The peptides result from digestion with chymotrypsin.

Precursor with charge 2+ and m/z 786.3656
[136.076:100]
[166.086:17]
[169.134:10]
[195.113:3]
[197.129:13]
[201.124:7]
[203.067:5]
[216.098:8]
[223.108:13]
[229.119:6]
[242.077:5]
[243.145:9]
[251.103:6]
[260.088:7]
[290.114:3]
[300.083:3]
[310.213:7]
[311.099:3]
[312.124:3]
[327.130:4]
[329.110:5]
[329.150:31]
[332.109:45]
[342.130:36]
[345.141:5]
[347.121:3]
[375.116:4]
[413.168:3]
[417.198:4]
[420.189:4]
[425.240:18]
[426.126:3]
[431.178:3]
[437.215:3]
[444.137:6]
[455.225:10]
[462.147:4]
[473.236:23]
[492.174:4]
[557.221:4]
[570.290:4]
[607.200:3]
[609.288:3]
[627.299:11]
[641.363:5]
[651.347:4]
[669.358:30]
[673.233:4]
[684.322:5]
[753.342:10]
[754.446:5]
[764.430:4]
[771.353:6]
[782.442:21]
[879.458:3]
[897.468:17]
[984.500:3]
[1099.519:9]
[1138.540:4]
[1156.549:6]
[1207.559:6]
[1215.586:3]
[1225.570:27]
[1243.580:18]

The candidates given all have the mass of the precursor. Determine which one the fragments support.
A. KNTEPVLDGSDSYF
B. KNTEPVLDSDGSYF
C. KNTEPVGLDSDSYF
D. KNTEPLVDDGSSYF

Choose B, KNTEPVLDSDGSYF. Count the b and y ions that match: 10 for A, 12 for B, 8 for C and 9 for D.

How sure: near certain
Fragment annotation:
| m/z | ion |
|---|---|
| 166.086 | y1 |
| 329.150 | y2 |
| 243.145 | b2 |
| 473.236 | b4 |
| 570.290 | b5 |
| 669.358 | b6 |
| 782.442 | b7 |
| 897.468 | b8 |
| 984.500 | b9 |
| 1099.519 | b10 |
| 1156.549 | b11 |
| 1243.580 | b12 |
| 455.225 | b4-H2O |
| 651.347 | b6-H2O |
| 764.430 | b7-H2O |
| 879.458 | b8-H2O |
| 1138.540 | b11-H2O |
| 1225.570 | b12-H2O |
| 641.363 | a6 |
| 754.446 | a7 |
| 1215.586 | a12 |
| 169.134 | int. PV-CO |
| 197.129 | int. PV |
| 201.124 | int. LD-CO |
| 203.067 | int. DS |
| 216.098 | int. NT |
| 223.108 | int. SY-CO |
| 229.119 | int. LD |
| 242.077 | int. SDG-H2O |
| 251.103 | int. SY |
| 260.088 | int. SDG |
| 310.213 | int. PVL |
| 327.130 | int. NTE-H2O |
| 345.141 | int. NTE |
| 347.121 | int. SDGS |
| 375.116 | int. DSDG |
| 425.240 | int. PVLD |
| 431.178 | int. LDSD |
| 627.299 | int. PVLDSD |
| 136.076 | immonium Y |